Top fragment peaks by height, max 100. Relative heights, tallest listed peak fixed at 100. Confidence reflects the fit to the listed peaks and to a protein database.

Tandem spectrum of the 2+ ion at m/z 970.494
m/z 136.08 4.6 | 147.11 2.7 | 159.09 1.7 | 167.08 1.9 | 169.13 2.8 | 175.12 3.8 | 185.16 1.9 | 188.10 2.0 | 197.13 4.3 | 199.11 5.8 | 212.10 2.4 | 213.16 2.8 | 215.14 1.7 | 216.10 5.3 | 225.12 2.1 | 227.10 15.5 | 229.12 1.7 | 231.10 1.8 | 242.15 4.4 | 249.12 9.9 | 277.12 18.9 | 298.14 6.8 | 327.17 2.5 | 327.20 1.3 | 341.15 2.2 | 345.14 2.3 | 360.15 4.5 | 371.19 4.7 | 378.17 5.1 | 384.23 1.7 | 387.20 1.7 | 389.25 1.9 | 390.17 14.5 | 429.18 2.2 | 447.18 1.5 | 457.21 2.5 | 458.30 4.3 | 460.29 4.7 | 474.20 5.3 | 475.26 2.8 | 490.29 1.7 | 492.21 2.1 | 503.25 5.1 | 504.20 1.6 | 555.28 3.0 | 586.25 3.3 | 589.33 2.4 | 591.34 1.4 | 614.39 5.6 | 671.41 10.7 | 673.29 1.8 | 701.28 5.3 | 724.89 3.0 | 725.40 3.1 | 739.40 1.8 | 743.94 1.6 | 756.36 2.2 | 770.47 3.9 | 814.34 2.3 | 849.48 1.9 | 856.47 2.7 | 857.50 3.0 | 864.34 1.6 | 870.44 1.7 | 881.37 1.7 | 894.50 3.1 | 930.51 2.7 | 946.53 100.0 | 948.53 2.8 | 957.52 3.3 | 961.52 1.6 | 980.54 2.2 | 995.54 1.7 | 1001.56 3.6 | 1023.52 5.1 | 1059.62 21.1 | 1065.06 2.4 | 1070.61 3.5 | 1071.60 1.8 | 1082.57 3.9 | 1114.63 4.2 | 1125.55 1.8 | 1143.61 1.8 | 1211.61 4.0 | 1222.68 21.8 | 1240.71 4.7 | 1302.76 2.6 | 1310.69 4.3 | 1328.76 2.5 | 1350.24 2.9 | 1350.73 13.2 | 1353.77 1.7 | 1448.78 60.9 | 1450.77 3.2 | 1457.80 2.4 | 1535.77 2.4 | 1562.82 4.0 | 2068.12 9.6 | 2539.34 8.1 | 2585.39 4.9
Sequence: FETNPEYIPFLEATLR
Probability: 0.99
PTMs: none
Formula: C91H134N20O27
Calculated mass: 1938.9727 Da
Cleavages seen: 11 of 15
From protein: Eukaryotic translation initiation factor 3 subunit J (v1g240395, A7RSH7)
Residues: 161-176
Measured neutral mass: 1938.973 Da
Ion assignments:
ion	m/z
immonium Y	136.08
y1+	175.12
internal TN-CO	188.10
internal TL-H2O	197.13
internal PE-CO	199.11
internal NP	212.10
internal TL	215.14
internal TN	216.10
internal PE	227.10
internal ET	231.10
a2+	249.12
b2+	277.12
internal NPE	341.15
internal ETN	345.14
b3-H2O+	360.15
b3+	378.17
y3+	389.25
internal PEY	390.17
y4+	460.29
b4-H2O+	474.20
b4+	492.21
y5+	589.33
b6-NH3+	701.28
y12++	724.89
y7+	849.48
b7-NH3+	864.34
b7+	881.37
y8+	946.53
y9+	1059.62
y10+	1222.68
y12+	1448.78
y13+	1562.82

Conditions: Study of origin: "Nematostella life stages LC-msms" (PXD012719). The sample originates from Nematostella vectensis. The sample was digested using trypsin. MS instrument: Q Exactive. Multiply charged fragments may be listed at their singly charged m/z, since the data were charge-deconvoluted.